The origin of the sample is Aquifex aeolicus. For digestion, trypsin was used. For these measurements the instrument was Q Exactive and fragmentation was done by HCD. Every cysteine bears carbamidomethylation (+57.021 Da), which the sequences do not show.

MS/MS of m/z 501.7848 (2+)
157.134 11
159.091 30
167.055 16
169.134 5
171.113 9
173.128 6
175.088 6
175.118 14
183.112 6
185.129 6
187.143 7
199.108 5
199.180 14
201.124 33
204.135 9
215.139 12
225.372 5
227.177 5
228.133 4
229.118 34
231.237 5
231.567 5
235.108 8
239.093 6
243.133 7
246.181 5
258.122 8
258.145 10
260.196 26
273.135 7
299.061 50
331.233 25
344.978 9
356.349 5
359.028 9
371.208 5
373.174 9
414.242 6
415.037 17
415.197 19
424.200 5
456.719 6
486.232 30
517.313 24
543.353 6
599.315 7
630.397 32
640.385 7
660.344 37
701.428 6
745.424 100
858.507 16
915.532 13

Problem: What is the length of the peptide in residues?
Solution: Length: 9 residues.

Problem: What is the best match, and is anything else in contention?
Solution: SGIDLWALK
Match probability: 0.99

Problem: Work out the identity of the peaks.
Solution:
  159.091 imm(W)
  258.145 b3
  260.196 y2
  331.233 y3
  371.208 int. LWA
  373.174 b4
  415.197 int. DLW
  486.232 int. DLWA
  517.313 y4
  630.397 y5
  745.424 y6
  858.507 y7
  915.532 y8

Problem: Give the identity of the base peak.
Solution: The peak at m/z 745.424 belongs to y6, i.e. the last 6 residues (DLWALK), charge 1+.